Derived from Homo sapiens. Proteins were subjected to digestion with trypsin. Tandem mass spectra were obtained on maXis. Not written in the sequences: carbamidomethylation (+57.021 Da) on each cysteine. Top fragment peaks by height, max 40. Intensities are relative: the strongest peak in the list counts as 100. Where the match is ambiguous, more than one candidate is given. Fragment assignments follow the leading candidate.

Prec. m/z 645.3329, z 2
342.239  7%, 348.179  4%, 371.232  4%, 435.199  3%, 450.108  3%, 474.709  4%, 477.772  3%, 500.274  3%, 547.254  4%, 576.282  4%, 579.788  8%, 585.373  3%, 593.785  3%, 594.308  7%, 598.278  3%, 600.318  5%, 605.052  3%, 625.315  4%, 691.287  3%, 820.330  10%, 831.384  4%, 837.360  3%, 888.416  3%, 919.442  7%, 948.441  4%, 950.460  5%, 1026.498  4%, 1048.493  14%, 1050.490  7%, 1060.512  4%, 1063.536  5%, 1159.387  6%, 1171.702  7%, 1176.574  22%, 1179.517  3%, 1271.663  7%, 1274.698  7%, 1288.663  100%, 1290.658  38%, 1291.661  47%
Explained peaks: {"342.239": "y3 +PLL", "919.442": "y7", "1048.493": "y8 +E", "1176.574": "y9 +K", "371.232": "b3 +LKE", "691.287": "b5 +CC", "820.330": "b6 +E", "948.441": "b7 +K", "474.709": "b7(2+)", "579.788": "b9(2+) +PL"}
ID: LKECCEKPLL (firm, 99%)
Calculated monoisotopic mass: 1288.6519 Da; Precursor mass error: -0.5 ppm; Explained intensity: 22%; Bond coverage: 7 of 9; Source protein: Albumin (ALB, P02768); Location: 299-308; Species: Homo sapiens; Neutral mass: 1288.651 Da; Specificity: one end was not made by the enzyme; Residues whose order the peaks leave open: P8-L9